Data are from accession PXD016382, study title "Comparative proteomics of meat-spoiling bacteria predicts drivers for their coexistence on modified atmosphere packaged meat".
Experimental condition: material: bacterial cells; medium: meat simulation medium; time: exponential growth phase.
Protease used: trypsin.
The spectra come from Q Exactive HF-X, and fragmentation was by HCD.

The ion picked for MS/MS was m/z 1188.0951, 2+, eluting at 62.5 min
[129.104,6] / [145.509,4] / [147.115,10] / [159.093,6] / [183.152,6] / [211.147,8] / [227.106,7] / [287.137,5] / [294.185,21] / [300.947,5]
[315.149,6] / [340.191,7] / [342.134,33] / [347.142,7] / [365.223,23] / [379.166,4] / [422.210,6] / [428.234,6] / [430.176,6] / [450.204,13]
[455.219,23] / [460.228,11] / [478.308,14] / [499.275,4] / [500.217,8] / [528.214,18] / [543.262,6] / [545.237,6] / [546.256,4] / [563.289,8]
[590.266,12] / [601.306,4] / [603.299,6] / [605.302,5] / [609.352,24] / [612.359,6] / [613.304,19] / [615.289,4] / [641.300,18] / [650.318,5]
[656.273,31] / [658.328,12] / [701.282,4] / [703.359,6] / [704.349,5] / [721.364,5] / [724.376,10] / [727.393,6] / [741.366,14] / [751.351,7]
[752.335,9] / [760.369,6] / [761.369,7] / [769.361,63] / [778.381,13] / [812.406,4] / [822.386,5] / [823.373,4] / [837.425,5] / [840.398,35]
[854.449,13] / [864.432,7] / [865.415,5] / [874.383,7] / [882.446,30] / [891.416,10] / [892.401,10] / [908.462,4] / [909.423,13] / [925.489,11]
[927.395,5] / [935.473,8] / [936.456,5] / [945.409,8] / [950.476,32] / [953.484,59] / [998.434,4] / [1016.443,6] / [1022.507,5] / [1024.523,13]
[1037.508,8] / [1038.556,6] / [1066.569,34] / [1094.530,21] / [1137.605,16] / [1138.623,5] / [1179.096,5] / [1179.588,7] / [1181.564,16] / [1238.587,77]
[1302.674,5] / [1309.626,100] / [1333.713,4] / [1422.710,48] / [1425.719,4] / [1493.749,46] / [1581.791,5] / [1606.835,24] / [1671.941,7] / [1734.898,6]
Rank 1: LPEDWQLAIAGSGSPEDMLAFK 0.99
Modified residues: none | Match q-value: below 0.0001 | From protein: Glycosyltransferase (C122C_1025, A0A9Q3XU60) | Protein positions: 202-223 | Protein's organism: Leuconostoc gasicomitatum | Residues whose order the peaks leave open: L1-P2, P15-E16
Peaks accounted for: 147.115 = y1+, 294.185 = y2+, 365.223 = y3+, 478.308 = y4+, 609.352 = y5+, 724.376 = y6+, 950.476 = y8+, 1037.508 = y9+, 1094.530 = y10+, 1181.564 = y11+, 1238.587 = y12+, 1309.626 = y13+, 1422.710 = y14+, 1493.749 = y15+, 1606.835 = y16+, 1734.898 = y17+, 211.147 = b2+, 340.191 = b3+, 455.219 = b4+, 641.300 = b5+, 769.361 = b6+, 882.446 = b7+, 953.484 = b8+, 1066.569 = b9+, 1137.605 = b10+, 1425.719 = b14+, 129.104 = y1-H2O+, 751.351 = b6-H2O+, 752.335 = b6-NH3+, 864.432 = b7-H2O+, 865.415 = b7-NH3+, 935.473 = b8-H2O+, 936.456 = b8-NH3+, 183.152 = a2+, 613.304 = a5+, 741.366 = a6+, 854.449 = a7+, 925.489 = a8+, 1179.096 = precursor-H2O++, 1179.588 = precursor-NH3++, 227.106 = int. PE, 315.149 = int. WQ, 342.134 = int. PED, 428.234 = int. WQL, 430.176 = int. DWQ, 499.275 = int. WQLA, 528.214 = int. PEDW, 543.262 = int. DWQL, 656.273 = int. PEDWQ, 159.093 = Imm-W